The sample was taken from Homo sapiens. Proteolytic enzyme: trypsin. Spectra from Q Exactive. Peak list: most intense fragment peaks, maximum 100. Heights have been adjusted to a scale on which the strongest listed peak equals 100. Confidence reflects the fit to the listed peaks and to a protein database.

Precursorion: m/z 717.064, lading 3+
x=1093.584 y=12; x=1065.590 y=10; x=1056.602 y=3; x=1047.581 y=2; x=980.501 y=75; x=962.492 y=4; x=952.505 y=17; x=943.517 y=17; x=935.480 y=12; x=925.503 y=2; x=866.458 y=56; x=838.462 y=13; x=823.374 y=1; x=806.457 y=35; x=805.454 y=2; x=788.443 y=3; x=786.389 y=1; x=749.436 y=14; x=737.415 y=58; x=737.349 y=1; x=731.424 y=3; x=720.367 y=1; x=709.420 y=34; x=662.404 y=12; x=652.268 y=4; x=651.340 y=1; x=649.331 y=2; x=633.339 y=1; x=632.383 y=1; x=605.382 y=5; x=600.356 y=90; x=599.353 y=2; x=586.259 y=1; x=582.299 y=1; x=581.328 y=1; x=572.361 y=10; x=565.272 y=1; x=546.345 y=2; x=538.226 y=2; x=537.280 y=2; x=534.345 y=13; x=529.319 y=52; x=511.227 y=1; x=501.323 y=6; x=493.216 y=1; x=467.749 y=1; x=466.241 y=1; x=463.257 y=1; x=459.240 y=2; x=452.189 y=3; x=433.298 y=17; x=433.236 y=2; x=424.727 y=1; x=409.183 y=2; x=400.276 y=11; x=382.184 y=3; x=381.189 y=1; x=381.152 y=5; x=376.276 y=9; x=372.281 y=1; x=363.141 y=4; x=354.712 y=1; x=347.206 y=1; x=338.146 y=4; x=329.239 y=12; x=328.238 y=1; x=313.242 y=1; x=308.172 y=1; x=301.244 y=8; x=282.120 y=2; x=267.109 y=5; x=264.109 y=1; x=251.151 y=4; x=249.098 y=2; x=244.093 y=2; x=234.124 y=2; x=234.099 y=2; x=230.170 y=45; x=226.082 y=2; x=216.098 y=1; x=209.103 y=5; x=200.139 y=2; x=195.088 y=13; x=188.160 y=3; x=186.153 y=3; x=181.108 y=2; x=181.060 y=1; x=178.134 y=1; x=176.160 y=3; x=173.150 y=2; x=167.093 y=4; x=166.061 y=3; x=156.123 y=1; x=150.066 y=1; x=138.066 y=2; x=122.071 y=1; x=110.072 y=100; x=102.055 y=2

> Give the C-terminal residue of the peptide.
Lysine, i.e. K.

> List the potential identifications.
[TMT6plex]-VAEAHENIIHGSGATGK[TMT6plex]
Confidence in the match: 0.99
Lower-ranked matches: -

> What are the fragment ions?
y1 376.276; y2 433.298; y3 534.345; y4 605.382; y5 662.404; y6 749.436; y7 806.457; y8 943.517; y9 1056.602; b1 329.239; b2 400.276; b3 529.319; b4 600.356; b5 737.415; b6 866.458; b7 980.501; b8 1093.584; y6-H2O 731.424; y7-H2O 788.443; y8-H2O 925.503; y8-H2O 2+ 463.257; b6-H2O 2+ 424.727; b7-H2O 962.492; a1 301.244; a2 372.281; a3 501.323; a4 572.361; a5 709.420; a6 838.462; a7 952.505; a8 1065.590; HG-CO internal 167.093; AH-CO internal 181.108; HG internal 195.088; AH internal 209.103; SGA internal 216.098; EN-H2O internal 226.082; EN internal 244.093; HE-H2O internal 249.098; IH internal 251.151; HGS-H2O internal 264.109; HE internal 267.109; HGS internal 282.120; IHG internal 308.172; EAH internal 338.146; HEN-H2O internal 363.141; HEN internal 381.152; AEAH internal 409.183; AHEN internal 452.189; Imm-E 102.055; Imm-H 110.072; whole tag 230.170

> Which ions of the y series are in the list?
y1, y2, y3, y4, y5, y6, y7, y8 and y9.

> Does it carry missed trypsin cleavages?
It has none.